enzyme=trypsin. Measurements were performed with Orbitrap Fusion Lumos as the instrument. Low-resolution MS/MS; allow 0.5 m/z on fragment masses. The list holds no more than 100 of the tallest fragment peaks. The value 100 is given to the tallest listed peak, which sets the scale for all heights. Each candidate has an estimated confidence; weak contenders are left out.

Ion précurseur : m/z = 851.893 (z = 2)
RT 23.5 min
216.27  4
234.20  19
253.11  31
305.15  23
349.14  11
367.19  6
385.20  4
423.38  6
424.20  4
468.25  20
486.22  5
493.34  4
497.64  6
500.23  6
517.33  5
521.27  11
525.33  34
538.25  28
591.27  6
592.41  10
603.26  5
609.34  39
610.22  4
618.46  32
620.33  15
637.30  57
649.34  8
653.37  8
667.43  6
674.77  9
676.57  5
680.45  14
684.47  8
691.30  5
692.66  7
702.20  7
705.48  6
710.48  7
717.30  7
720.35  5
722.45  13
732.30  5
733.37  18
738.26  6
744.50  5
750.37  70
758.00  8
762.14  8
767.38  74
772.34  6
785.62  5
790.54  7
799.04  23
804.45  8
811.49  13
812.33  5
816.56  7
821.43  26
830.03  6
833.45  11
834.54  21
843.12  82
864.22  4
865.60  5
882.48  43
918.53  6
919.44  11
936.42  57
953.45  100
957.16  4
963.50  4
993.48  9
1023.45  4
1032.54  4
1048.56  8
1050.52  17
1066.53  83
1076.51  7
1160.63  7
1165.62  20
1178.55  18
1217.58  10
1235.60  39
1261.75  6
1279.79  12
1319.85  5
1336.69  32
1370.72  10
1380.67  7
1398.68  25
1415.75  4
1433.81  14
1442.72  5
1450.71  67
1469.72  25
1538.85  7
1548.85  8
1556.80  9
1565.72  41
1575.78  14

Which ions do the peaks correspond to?
234.20 = y2, 253.11 = b2, 305.15 = y3, 349.14 = b3-H2O, 367.19 = b3, 424.20 = b4, 468.25 = y4, 521.27 = b5-NH3, 525.33 = y5, 538.25 = b5, 609.34 = a6, 618.46 = b13++, 620.33 = b6-NH3, 637.30 = b6, 653.37 = y6, 710.48 = y7, 722.45 = a7, 732.30 = b7-H2O, 733.37 = b7-NH3, 750.37 = b7, 767.38 = y8, 804.45 = b8-NH3, 821.43 = b8, 843.12 = precursor-H2O++, 882.48 = y9, 918.53 = b9-H2O, 919.44 = b9-NH3, 936.42 = b9, 953.45 = y10, 993.48 = b10, 1032.54 = b11-H2O, 1048.56 = y11-H2O, 1050.52 = b11, 1066.53 = y11, 1160.63 = b12-H2O, 1165.62 = y12, 1178.55 = b12, 1217.58 = b13-H2O, 1235.60 = b13, 1261.75 = y13-H2O, 1279.79 = y13, 1336.69 = y14, 1380.67 = b14-H2O, 1398.68 = b14, 1450.71 = y15, 1469.72 = b15, 1556.80 = b16, 1565.72 = y16

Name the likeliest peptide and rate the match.
HDNGNVIADGGQGYASK - secure

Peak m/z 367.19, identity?
The peak at m/z 367.19 comes from b3, that is, the first 3 residues (HDN), charge 1+.

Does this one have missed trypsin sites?
Zero.

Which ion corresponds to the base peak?
m/z 953.45 = y10; the last 10 residues (ADGGQGYASK), charge 1+.

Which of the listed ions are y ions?
y2, y3, y4, y5, y6, y7, y8, y9, y10, y11, y12, y13, y14, y15 and y16.